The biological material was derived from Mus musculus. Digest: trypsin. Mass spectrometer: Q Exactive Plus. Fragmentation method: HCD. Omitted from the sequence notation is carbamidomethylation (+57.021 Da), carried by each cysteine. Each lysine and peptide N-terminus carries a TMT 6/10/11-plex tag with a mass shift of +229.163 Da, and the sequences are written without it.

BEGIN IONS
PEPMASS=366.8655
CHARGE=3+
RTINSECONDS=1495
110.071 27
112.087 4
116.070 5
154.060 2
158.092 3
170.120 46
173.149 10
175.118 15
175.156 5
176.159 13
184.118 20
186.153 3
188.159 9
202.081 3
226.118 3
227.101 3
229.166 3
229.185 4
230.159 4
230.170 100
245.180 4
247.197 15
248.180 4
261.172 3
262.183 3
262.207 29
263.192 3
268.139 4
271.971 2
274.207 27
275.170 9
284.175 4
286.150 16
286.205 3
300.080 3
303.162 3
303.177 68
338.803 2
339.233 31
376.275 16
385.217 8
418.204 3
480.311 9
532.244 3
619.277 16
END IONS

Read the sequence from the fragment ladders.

Neutral precursor mass: 1097.575 Da, from m/z 366.8655 at charge 3+.

Take water plus a proton (19.018) as the start and read the y series from the C-terminus:
y1 175.118: +156.100 = R
y2 303.177: +128.059 = Q
y3 418.204: +115.027 = D
y4 532.244: +114.040 = N
y5 619.277: +87.033 = S
Gap between the last y ion and the whole peptide (MH+): 479.30 = a gap that could be H + L/I, after taking off the terminal +229.16

These steps get as far as [479.30 Da]SNDQR, leaving the gaps open.

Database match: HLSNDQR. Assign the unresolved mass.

The gap of 479.30 is (tmt)-HL, calculated 479.306.
Whole peptide: calculated 1097.578 Da, measured 1097.575.

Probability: 99%
Fragment ions:
  110.07 imm. H
  112.09 imm. R-NH3
  158.09 y1-NH3+
  175.12 y1+
  184.12 b1++
  230.17 intact tag
  275.17 b3-H2O++
  284.18 b3++
  286.15 y2-NH3+
  303.18 y2+
  339.23 a1+
  418.20 y3+
  480.31 b2+
  532.24 y4+
  619.28 y5+